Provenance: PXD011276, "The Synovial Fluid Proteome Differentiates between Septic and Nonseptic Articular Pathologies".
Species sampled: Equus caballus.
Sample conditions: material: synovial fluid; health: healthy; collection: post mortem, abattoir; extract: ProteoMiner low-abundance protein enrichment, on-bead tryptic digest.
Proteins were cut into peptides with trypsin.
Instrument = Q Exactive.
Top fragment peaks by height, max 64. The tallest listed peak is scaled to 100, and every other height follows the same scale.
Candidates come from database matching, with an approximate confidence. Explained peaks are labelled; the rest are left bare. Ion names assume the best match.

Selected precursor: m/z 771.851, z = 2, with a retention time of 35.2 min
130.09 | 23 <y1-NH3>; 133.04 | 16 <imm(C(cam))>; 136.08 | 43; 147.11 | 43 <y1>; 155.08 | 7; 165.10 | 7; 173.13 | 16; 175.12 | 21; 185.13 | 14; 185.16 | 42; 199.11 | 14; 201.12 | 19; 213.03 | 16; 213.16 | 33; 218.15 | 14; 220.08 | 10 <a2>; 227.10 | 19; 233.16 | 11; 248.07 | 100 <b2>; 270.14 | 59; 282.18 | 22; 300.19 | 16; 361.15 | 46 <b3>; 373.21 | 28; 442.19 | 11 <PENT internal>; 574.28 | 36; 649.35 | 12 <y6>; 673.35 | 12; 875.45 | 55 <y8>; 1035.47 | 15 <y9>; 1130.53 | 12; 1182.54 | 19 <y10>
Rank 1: SC[+57.0215]LFC[+57.0215]PENTSTVK [99%]
Mods: carbamidomethylation on C2 and carbamidomethylation on C5 | Share of listed intensity explained: 43% | Observed mass: 1541.687 Da | Residues whose order the peaks leave open: S1-C2, P6-E7, N8-V12